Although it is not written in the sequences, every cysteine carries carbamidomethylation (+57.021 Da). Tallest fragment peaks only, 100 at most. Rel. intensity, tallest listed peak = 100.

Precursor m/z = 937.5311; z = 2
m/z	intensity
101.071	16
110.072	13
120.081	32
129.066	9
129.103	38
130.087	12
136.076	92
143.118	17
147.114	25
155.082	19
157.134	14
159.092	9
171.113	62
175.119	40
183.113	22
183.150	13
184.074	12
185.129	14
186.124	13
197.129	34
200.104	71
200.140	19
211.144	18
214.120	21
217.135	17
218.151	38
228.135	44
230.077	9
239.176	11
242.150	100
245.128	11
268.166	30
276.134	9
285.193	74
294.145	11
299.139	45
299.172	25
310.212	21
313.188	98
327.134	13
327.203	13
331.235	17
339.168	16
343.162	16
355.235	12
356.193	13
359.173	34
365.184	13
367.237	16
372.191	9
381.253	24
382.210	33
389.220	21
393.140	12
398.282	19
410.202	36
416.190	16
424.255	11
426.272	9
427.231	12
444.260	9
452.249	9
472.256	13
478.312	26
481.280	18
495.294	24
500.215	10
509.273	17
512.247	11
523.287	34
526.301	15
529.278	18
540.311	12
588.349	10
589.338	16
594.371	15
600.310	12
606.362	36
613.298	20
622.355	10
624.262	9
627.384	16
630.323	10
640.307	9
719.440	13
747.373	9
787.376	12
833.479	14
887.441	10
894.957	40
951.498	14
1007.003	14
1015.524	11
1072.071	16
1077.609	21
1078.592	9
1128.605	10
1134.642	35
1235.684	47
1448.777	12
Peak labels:
| m/z | ion |
|---|---|
| 101.071 | imm(Q) |
| 120.081 | imm(F) |
| 129.103 | y1-H2O |
| 130.087 | y1-NH3 |
| 143.118 | a2 |
| 147.114 | y1 |
| 171.113 | b2 |
| 200.104 | internal GAA |
| 200.140 | y2-H2O |
| 218.151 | y2 |
| 242.150 | b3 |
| 285.193 | a4 |
| 299.172 | internal ALN |
| 313.188 | b4 |
| 327.203 | internal LNV |
| 331.235 | y3 |
| 356.193 | internal NIQ |
| 359.173 | internal PFN |
| 372.191 | internal NVTG |
| 389.220 | internal IQF |
| 426.272 | b5 |
| 472.256 | internal PFNI |
| 523.287 | b6-NH3 |
| 540.311 | b6 |
| 589.338 | y5-NH3 |
| 606.362 | y5 |
| 622.355 | b7-NH3 |
| 719.440 | y6 |
| 833.479 | y7 |
| 1077.609 | y9 |
| 1134.642 | y10 |
| 1235.684 | y11 |
| 1448.777 | y13 |
Possible peptides:
1) IGAALNVTGPFNIQFIAK [very high]
Monoisotopic mass: 1873.0462 Da | Bonds covered: 14 of 17 | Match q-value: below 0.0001 | Order not fixed by the main ion series: I1-G2, P10-F11, Q14-F15

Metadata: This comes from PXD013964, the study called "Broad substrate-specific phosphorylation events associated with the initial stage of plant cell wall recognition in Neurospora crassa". Sample from Neurospora crassa. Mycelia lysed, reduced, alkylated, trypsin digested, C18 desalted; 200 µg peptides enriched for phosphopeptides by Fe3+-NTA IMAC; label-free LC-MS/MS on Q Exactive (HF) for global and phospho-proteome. Experimental condition: strain: FGSC 2489; genotype: wild type; medium: Vogel's salts, pre-grown on 2% sucrose; treatment: cellobiose; dose: 0.5%; time: 2 minute. enzyme=trypsin.